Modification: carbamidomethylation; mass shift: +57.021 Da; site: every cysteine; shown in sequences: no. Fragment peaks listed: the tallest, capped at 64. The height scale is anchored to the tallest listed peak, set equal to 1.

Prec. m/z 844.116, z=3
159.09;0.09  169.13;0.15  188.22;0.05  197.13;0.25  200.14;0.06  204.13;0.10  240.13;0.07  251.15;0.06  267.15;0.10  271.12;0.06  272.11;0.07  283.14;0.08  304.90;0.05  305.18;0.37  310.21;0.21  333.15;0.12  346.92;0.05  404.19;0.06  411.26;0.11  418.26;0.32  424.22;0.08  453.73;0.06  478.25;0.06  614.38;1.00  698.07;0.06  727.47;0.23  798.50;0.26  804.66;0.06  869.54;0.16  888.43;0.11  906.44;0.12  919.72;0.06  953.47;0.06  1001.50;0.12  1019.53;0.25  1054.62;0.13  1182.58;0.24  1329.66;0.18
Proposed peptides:
1. KYWNVAGSLYFFGQAAIPVITGK (prob. 99%)
Mods: none | Chemical formula: C123H180N28O30 | Intensity explained: 82% | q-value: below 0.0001 | Organism: Flavobacterium johnsoniae | Measured neutral mass: 2529.326 Da | Order not shown by the fragments: K1-W3, N4-S8, G13-Q14, P18-V19, G22-K23
Fragment ions:
159.09  imm. W
169.13  int. PV-CO
197.13  int. PV
204.13  y2
305.18  y3
310.21  int. IPV
333.15  int. FGQ
404.19  int. FGQA
411.26  int. PVIT
418.26  y4
424.22  int. LYF
453.73  b8²⁺
478.25  b3
614.38  y6
727.47  y7
798.50  y8
869.54  y9
888.43  b8-H2O
906.44  b8
1019.53  b9
1054.62  y11
1182.58  b10
1329.66  b11

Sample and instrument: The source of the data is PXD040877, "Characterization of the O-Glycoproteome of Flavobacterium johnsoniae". This one is from Flavobacterium johnsoniae UW101. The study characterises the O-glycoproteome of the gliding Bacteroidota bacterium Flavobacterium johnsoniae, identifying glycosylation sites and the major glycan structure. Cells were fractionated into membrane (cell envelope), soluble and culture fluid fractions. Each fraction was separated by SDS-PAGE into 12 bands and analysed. Digestion was done with trypsin. Spectra from Orbitrap Fusion Lumos.